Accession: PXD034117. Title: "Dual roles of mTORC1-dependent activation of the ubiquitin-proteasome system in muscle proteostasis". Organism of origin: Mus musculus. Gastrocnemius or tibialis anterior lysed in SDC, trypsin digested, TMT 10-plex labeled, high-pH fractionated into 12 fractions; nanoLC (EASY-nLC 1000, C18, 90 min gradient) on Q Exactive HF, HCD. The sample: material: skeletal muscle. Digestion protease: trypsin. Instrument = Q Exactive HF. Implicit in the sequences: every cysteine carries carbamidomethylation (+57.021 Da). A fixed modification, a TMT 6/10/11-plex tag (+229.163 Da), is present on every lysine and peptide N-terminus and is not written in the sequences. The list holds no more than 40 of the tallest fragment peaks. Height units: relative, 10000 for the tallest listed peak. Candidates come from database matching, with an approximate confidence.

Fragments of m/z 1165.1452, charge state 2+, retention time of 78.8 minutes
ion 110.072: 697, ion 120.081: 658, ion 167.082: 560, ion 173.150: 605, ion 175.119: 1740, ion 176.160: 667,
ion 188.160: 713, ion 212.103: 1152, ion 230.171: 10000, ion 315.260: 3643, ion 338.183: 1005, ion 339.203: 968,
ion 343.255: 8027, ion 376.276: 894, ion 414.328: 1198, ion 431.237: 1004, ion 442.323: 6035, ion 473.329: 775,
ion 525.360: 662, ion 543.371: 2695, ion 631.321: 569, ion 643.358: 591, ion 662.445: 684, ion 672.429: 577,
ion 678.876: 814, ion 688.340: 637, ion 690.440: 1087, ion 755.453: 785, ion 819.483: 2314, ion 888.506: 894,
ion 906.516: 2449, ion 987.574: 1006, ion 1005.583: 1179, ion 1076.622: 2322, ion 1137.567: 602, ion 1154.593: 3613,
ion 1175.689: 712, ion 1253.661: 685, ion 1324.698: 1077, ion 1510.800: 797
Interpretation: LVTFESVAVPLQQGAEQQR, probability 0.99
Modifications: only the fixed ones
Elemental formula: C100[13C]4H170N27[15N]O32
Precursor error: +5.1 ppm
Intensity explained: 86%
Bond coverage: 13 of 18
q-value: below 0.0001
Protein match: Protein transport protein Sec31A (Sec31a, Q3UPL0)
Location: 404-422
Protein's organism: Mus musculus
Measured neutral mass: 2328.276 Da
Ions assigned: 175.119 = y1 +R | 431.237 = y3 +QQ | 631.321 = y5 +AE | 688.340 = y6 +G | 1154.593 = y10 | 1253.661 = y11 +V | 1324.698 = y12 +A | 1510.800 = y14 +SV | 343.255 = b1 +L | 442.323 = b2 +V | 543.371 = b3 +T | 690.440 = b4 +F | 819.483 = b5 +E | 906.516 = b6 +S | 1005.583 = b7 +V | 1076.622 = b8 +A | 1175.689 = b9 +V | 1137.567 = y10-NH3 | 525.360 = b3-H2O | 672.429 = b4-H2O | 888.506 = b6-H2O | 987.574 = b7-H2O | 315.260 = a1 | 414.328 = a2 | 662.445 = a4 | 339.203 = internal PLQ | 120.081 = imm F | 230.171 = intact tag